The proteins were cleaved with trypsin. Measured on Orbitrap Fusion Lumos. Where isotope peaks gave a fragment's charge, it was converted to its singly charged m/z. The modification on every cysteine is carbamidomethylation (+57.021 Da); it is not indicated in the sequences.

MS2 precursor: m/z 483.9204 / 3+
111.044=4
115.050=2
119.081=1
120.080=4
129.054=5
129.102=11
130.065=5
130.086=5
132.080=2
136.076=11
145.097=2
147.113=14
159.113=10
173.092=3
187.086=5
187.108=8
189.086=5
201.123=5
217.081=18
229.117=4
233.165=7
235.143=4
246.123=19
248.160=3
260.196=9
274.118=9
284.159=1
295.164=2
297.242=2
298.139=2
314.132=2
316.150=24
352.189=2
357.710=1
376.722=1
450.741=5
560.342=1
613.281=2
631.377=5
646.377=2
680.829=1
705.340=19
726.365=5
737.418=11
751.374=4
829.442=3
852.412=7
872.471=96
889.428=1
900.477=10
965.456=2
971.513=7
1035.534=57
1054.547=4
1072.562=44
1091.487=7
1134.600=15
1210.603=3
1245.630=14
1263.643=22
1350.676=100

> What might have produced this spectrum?
VSEVYPEKEELK
Match confidence: very strong
Other candidates: none

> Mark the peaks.
129.102 y1-H2O+, 130.086 y1-NH3+, 136.076 imm Y, 147.113 y1+, 159.113 a2+, 187.108 b2+, 189.086 internal-SE-CO, 201.123 internal-EV-CO, 217.081 internal-SE, 229.117 internal-EV, 260.196 y2+, 298.139 b3-H2O+, 316.150 b3+, 613.281 internal-PEKEE, 646.377 y5+, 726.365 internal-PEKEEL, 872.471 y7+, 1035.534 y8+, 1134.600 y9+, 1245.630 y10-H2O+, 1263.643 y10+, 1350.676 y11+

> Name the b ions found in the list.
b2 and b3.

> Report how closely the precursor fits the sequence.
Error in ppm: -0.3 (calculated m/z 483.9206).

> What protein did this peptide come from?
Solute carrier family 2, facilitated glucose transporter member 5 (SLC2A5, P22732), residues 481 to 492.